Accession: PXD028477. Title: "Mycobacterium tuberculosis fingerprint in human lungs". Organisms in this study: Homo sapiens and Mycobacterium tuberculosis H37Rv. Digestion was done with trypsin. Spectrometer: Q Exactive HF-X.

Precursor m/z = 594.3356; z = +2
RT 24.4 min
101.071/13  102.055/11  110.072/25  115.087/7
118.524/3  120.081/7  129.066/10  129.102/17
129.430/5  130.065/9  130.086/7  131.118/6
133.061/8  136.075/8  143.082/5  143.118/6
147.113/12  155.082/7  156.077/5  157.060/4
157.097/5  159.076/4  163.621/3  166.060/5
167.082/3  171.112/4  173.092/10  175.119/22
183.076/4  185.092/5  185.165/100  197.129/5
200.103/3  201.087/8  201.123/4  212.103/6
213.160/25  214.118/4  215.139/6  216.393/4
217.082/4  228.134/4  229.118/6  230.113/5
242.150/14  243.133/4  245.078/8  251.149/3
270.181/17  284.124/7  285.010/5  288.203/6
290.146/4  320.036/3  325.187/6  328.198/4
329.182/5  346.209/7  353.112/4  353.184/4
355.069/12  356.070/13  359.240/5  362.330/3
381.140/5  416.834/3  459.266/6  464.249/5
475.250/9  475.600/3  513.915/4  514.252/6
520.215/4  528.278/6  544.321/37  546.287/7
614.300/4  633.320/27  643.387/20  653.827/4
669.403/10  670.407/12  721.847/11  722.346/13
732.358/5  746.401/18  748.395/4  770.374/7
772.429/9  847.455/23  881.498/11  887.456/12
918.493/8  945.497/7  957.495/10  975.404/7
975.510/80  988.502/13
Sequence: VIGATLSAEQAK
Match probability: 0.99
Runners-up: nothing close
Molecular formula: C51H90N14O18
Calculated mass: 1186.6558 Da
Matched intensity: 45%
Cleavages seen: 9 of 11
Protein's organism: Mycobacterium tuberculosis
Neutral mass: 1186.657 Da
Interpreted peaks: [(147.113, "y1"), (346.209, "y3"), (475.250, "y4"), (546.287, "y5"), (633.320, "y6"), (746.401, "y7"), (847.455, "y8"), (918.493, "y9"), (975.510, "y10"), (213.160, "b2"), (270.181, "b3"), (129.102, "y1-H2O"), (130.086, "y1-NH3"), (201.123, "y2-NH3"), (328.198, "y3-H2O"), (329.182, "y3-NH3"), (528.278, "y5-H2O"), (957.495, "y10-H2O"), (185.165, "a2"), (212.103, "int GAT-H2O"), (230.113, "int GAT"), (242.150, "int IGA"), (101.071, "imm(Q)"), (102.055, "imm(E)")]
Looks chimeric with: EATDEVGQALR (2+), giving y1 175.119, b2 201.087, y2 288.203, y3 359.240, y5 544.321, y6 643.387, y7 772.429, y8 887.456, y9 988.502